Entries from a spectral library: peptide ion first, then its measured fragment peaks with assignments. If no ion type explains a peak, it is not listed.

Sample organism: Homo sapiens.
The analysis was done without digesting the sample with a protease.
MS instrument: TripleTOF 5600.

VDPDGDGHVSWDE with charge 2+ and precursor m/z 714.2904
215.099=384 <b2>
263.090=461 <y2>
449.168=392 <y3>
536.195=183 <y4>
598.219=267 <y11-H2O(2+)>
607.239=775 <y11(2+)>
664.771=194 <y12(2+)>
705.291=274 <precursor-H2O(2+)>
775.316=204 <b8-H2O>
829.340=304 <y7>
1001.423=337 <y9>
1116.401=353 <y10>
1147.508=238 <b11-H2O>
1213.482=1000 <y11>
1280.503=375 <b12>
1427.556=376 <precursor>
Probability correct: 99%